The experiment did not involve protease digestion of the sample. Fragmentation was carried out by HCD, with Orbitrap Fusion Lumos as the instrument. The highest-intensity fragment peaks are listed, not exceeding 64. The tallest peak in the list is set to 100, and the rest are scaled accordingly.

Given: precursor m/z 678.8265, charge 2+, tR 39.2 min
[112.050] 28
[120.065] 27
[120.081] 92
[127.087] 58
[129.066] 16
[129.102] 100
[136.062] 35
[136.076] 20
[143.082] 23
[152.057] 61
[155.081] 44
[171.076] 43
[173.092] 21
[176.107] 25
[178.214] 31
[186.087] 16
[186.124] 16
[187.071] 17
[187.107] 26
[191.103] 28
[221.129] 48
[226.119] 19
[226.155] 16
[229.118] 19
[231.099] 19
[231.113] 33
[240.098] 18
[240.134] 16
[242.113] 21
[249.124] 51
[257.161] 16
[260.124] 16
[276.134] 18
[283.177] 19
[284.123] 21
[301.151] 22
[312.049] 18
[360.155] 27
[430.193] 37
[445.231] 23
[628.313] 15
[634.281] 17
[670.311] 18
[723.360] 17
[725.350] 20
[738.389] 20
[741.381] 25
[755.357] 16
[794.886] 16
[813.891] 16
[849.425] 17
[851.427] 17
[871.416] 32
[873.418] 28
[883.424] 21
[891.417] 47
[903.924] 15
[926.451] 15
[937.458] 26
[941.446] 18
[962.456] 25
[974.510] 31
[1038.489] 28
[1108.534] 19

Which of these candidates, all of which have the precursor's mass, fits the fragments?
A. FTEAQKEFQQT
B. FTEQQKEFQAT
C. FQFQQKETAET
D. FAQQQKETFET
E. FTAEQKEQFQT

Candidate B. The b and y ions that match come to 3 for A, 9 for B, 3 for C, 2 for D and 4 for E.

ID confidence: firm
Fragment annotation: {"y1": 120.07, "immonium F": 120.08, "y2-H2O": 173.09, "y2": 191.10, "a2": 221.13, "b2-H2O": 231.11, "b2": 249.12, "y3-H2O": 301.15, "b3-H2O": 360.16, "b5": 634.28, "p-NH3++": 670.31, "y6": 723.36, "y7": 851.43, "b7-H2O": 873.42, "b7": 891.42, "y8-NH3": 962.46, "b8": 1038.49, "y9": 1108.53}